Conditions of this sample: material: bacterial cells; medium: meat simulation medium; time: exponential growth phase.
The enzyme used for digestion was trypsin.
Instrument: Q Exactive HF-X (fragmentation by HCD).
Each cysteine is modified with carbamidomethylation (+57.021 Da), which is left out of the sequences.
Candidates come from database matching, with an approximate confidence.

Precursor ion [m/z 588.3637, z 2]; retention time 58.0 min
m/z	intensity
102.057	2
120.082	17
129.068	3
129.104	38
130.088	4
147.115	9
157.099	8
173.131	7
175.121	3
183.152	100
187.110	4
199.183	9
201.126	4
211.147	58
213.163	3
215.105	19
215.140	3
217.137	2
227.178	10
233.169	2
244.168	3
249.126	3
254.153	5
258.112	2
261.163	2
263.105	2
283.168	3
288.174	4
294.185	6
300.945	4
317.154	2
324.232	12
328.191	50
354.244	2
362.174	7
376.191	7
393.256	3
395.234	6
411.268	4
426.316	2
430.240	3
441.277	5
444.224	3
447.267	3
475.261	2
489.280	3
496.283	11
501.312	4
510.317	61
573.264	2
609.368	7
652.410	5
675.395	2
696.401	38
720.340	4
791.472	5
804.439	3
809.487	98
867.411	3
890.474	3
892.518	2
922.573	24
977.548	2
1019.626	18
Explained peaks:
ion	m/z
Imm-F	120.08
a2	129.10
y1-NH3	130.09
y1	147.12
b2	157.10
internal LS-CO	173.13
internal PI-CO	183.15
internal IL-CO	199.18
internal LS	201.13
internal PI	211.15
internal IT	215.14
internal IL	227.18
internal TF	249.13
b3	254.15
y2	294.19
internal PIL	324.23
y3	395.23
internal PILS	411.27
y4	496.28
y9-H2O^2	501.31
y9^2	510.32
y5	609.37
y6	696.40
y7-H2O	791.47
y7	809.49
y8	922.57
y9	1019.63
Proposed peptides:
1) GVPILSITTFK: very high, 99%
Modified residues: none
Formula: C56H94N12O15
Error: +14.2 ppm
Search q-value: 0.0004
Protein match: MurR/RpiR family transcriptional regulator (RAK27_01590, A0AAW9K0N9)
Residues: 188-198
Taxon: Carnobacterium maltaromaticum